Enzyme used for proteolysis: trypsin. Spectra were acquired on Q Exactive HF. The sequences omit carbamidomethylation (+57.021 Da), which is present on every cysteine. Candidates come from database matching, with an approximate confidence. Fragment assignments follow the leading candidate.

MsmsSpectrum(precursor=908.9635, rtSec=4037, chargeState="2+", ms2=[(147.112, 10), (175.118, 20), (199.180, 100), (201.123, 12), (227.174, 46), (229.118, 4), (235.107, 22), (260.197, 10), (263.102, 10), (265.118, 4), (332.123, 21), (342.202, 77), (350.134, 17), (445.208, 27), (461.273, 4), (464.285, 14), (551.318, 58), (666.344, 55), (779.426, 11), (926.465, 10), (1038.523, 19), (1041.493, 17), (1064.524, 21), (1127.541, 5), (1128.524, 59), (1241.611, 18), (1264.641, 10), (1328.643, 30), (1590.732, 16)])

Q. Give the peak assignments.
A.
147.112: y1 +K
260.197: y2 +L
464.285: y4 +GF
551.318: y5 +S
666.344: y6 +N[Deamidated]
779.426: y7 +I
926.465: y8 +M[Oxidation]
1041.493: y9 +N[Deamidated]
1128.524: y10 +S
1241.611: y11 +L
1328.643: y12 +S
1590.732: y14 +DF
227.174: b2 +LI
342.202: b3 +D
1064.524: y10-CH4SO
1264.641: y12-CH4SO
199.180: a2
201.123: internal SL
229.118: internal ID
235.107: internal FS
263.102: internal DF
332.123: internal DFS-H2O
350.134: internal DFS

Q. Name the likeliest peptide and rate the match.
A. LIDFSLSN[Deamidated]M[Oxidation]IN[Deamidated]SGFLK
Chance of being right: 90%
Close rivals: -

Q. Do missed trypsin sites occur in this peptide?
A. No site was missed.